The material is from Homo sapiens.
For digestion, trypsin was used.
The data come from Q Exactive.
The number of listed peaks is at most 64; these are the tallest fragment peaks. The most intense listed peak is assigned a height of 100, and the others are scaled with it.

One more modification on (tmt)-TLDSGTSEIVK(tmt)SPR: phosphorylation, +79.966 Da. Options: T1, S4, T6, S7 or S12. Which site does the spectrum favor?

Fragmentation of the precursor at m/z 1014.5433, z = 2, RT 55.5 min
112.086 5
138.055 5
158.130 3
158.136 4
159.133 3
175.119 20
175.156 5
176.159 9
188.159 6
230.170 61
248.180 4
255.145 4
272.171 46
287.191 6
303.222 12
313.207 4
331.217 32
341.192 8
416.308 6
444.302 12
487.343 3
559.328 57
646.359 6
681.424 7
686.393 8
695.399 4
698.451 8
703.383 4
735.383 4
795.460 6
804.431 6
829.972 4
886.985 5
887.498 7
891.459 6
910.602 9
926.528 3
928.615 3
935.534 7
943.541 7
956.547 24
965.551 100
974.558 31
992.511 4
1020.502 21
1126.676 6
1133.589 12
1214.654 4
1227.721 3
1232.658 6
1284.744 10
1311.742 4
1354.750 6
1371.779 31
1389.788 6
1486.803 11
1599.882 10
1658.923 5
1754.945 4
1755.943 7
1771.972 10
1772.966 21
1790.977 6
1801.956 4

It is on S12, making the peptide (tmt)-TLDSGTSEIVK(tmt)S(ph)PR. Checked against b11++ at 795.460, b8 at 1020.502 and b9 at 1133.589: S12 fits, no fit for S7. Localization to S12 is in line with b11++ at 795.460, b8 at 1020.502 and b9 at 1133.589; localization to T6 is not. Ion(s) b4 at 646.359, b8 at 1020.502 and b9 at 1133.589: match for S12, no match for S4.

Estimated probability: 0.99
Assignments: Imm-R-NH3 (112.086), y1 (175.119), tag ion (230.170), y2-NH3 (255.145), y2 (272.171), a1 (303.222), b1 (331.217), y3-H3PO4 (341.192), a2 (416.308), b2 (444.302), b3 (559.328), b4 (646.359), y11-H3PO4++ (686.393), y4-H3PO4 (698.451), b5 (703.383), y11++ (735.383), b11++ (795.460), b6 (804.431), b12-H3PO4++ (829.972), b7 (891.459), y6-H3PO4 (910.602), prec-H3PO4++ (965.551), a8 (992.511), b8 (1020.502), y8-H3PO4 (1126.676), b9 (1133.589), b10-H2O (1214.654), y9-H3PO4 (1227.721), b10 (1232.658), y10-H3PO4 (1284.744), y11-H3PO4 (1371.779), y12-H3PO4 (1486.803), y13-H3PO4 (1599.882), b12-H3PO4 (1658.923)